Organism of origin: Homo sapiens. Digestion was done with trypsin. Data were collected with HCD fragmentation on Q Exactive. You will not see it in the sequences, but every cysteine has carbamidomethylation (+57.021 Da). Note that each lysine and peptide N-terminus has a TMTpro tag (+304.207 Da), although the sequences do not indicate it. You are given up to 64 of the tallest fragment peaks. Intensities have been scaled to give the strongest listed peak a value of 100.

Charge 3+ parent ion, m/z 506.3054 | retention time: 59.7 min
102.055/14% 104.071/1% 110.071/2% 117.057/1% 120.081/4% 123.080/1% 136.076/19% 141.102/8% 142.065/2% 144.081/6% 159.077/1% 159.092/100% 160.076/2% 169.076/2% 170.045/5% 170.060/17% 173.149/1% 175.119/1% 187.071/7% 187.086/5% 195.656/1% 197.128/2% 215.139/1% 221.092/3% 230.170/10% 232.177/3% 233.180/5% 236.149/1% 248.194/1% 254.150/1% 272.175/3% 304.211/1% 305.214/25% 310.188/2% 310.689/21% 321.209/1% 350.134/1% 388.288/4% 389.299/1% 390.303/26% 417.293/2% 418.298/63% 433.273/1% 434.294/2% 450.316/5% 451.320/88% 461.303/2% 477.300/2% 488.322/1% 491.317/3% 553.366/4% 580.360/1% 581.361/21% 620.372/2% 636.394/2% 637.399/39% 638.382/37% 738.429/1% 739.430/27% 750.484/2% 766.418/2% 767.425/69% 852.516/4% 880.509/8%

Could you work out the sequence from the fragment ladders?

For precursor m/z 506.3054 and charge 3+: neutral mass 1515.894 Da.

y-ion series, C-terminus onward, starting at 19.018 (water plus a proton):
y1 451.320: +432.302 = K(+304.21)
y2 637.399: +186.079 = W
y3 750.484: +113.085 = L/I
Last y ion to MH+: 766.42 = unidentified residues

Take a proton (1.007) as the start and read the b series from the N-terminus:
b1 418.298: +417.291 = L/I with the terminal +304.21
b2 581.361: +163.063 = Y
b3 638.382: +57.021 = G
b4 767.425: +129.043 = E
b5 880.509: +113.084 = L/I
From the final b ion to the full peptide (MH+, water subtracted): 618.38 = perhaps K(+304.21) + W (order unknown)

IYGELWK, calculated mass 1515.895 Da, is the peptide that was matched. Note that the steps do not separate L from I.

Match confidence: 0.99
Fragment matches: 159.092 immonium W; 451.320 y1+; 767.425 b4+; 418.298 b1+; 637.399 y2+; 638.382 b3+; 739.430 a4+; 390.303 a1+; 305.214 tag ion; 581.361 b2+; 310.689 y2-NH3++; 136.076 immonium Y; 102.055 immonium E; 880.509 b5+; 187.071 internal GE; 852.516 a5+; 553.366 a2+; 221.092 internal YG; 750.484 y3+; 620.372 b3-H2O+; 434.294 y1-NH3+; 350.134 internal YGE; 159.077 internal GE-CO